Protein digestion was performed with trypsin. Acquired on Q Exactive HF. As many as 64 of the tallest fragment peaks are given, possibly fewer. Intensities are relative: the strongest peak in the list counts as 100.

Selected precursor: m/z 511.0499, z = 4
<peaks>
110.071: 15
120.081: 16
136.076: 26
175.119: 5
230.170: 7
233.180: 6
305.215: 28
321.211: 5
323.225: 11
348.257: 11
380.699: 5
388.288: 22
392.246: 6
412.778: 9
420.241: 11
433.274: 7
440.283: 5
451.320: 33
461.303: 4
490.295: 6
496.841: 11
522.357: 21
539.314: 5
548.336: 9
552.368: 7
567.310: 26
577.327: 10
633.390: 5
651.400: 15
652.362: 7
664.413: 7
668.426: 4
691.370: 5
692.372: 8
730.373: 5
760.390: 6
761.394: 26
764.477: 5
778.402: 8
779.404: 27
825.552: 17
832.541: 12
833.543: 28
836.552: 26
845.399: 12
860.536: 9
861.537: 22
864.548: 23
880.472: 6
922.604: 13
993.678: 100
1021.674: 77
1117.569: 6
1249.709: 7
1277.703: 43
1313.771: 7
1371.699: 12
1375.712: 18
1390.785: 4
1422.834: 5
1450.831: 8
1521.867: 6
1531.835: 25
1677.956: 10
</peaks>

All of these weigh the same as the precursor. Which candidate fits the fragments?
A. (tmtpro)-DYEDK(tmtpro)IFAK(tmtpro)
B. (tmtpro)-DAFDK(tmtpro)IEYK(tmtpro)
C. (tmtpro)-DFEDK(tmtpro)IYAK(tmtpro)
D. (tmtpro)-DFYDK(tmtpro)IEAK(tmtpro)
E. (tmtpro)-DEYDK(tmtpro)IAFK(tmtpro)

Choose D, (tmtpro)-DFYDK(tmtpro)IEAK(tmtpro). The b and y ions that match come to 3 for A, 2 for B, 4 for C, 10 for D and 2 for E.

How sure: firm
Interpreted peaks: [(120.081, "imm. F"), (136.076, "imm. Y"), (305.215, "intact tag"), (392.246, "a1"), (420.241, "b1"), (451.320, "y1"), (522.357, "y2"), (539.314, "a2"), (567.310, "b2"), (633.390, "y3-H2O"), (651.400, "y3"), (730.373, "b3"), (764.477, "y4"), (845.399, "b4"), (1249.709, "a5"), (1277.703, "b5"), (1390.785, "b6")]